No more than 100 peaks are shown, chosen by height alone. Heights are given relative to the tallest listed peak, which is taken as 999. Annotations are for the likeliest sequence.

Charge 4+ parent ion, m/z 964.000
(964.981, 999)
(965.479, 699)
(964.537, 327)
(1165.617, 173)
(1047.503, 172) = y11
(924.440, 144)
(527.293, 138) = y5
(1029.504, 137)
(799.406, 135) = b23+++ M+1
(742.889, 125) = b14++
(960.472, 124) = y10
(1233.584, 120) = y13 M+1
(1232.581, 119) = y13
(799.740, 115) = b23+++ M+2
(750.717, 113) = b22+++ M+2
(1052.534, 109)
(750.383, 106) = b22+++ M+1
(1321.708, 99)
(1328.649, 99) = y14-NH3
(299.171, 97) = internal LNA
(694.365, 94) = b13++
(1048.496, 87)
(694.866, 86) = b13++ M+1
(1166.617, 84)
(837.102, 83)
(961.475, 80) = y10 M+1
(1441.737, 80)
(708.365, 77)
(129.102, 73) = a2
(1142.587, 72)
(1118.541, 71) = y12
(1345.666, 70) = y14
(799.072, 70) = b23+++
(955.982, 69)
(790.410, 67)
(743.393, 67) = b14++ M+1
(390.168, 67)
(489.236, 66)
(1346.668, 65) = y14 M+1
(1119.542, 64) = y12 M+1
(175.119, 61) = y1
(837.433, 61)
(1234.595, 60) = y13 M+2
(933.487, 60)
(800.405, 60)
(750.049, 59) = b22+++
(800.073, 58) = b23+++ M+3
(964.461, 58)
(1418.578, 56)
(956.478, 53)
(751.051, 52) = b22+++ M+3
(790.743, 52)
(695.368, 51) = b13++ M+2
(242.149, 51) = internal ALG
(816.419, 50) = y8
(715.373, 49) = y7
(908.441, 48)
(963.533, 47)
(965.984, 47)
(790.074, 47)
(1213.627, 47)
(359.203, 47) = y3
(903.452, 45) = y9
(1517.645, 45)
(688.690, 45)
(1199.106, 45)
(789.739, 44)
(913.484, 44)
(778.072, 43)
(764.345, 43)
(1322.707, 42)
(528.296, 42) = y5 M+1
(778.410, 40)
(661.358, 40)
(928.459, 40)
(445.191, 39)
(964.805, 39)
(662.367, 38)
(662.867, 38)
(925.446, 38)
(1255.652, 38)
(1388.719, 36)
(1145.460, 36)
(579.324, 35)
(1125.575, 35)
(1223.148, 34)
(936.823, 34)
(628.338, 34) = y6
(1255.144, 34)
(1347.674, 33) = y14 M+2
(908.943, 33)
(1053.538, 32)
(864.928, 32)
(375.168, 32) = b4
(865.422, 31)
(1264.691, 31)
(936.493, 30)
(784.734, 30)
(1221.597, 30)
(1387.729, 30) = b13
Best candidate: VGM[Oxidation]ALGHRPIPNQPPTAAHTANFLLNASGSTSTPAPSR [confident, 99%]
Modified residues: oxidation on M3
Elemental formula: C166H266N52O52S
Calculated monoisotopic mass: 3851.9489 Da
Bonds covered: 17 of 37
From protein: ATP-citrate synthase (ACLY, P53396)
Protein positions: 415-452
Neutral mass: 3851.971 Da
Stretches of unproven order: V1-A4, L5-Q13, P15-N22, P34-A35, P36-S37

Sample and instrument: Taxonomy: Homo sapiens. Recorded for this sample: clinical group: histologically normal; time: fetal; material: liver; extract: basic reversed-phase peptide fractionation; method: basic reversed-phase fractionation, LTQ Orbitrap Elite; fraction: 02. The data were collected using HCD fragmentation.